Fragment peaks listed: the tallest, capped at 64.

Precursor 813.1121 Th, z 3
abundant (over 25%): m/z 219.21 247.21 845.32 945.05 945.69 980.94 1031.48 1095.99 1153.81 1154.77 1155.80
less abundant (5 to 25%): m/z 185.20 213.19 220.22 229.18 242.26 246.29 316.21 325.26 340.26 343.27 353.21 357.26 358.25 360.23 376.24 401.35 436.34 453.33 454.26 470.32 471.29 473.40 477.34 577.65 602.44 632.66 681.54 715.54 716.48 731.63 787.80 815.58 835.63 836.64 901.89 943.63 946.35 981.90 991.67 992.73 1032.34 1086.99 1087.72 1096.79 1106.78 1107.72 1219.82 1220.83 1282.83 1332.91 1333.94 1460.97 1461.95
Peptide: FVETASIDIQ[+0.9840]IIDRPGPPQIVK (prob. 85%); alternatively something else (prob. 15%)
Modifications: deamidation on Q10; Calculated mass: 2436.3264 Da; Explained intensity: 36%; Bond coverage: 12 of 21; Protein match: Myosin-binding protein C, slow-type (MYBPC1, Q00872); Residues: 918-939; Taxon: Homo sapiens; Neutral mass: 2436.314 Da; Order taken from the database: F1-V2, S6-I9, P15-G16, P17-I20, V21-K22
Fragment matches: [(246.29, "y2"), (681.54, "y6"), (835.63, "y8"), (991.67, "y9"), (1106.78, "y10"), (1219.82, "y11"), (1332.91, "y12"), (731.63, "y13(2+)"), (945.69, "y17(2+)"), (980.94, "y18(2+)"), (1031.48, "y19(2+)"), (247.21, "b2"), (376.24, "b3"), (477.34, "b4"), (470.32, "y4-NH3"), (229.18, "b2-H2O"), (358.25, "b3-H2O"), (219.21, "a2"), (992.73, "y9 13C"), (1107.72, "y10 13C"), (1220.83, "y11 13C"), (1333.94, "y12 13C")]

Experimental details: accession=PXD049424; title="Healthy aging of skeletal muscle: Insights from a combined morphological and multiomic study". The specimen is from Homo sapiens. Sample conditions: material: skeletal muscle biopsy; clinical group: healthy (no neuromuscular disorder); extract: whole tissue protein lysate, tryptic digest. Digestion was done with trypsin. Mass spectrometer Orbitrap Fusion Lumos, fragmentation HCD. Fragments were measured at unit resolution, so match them within 0.5 m/z.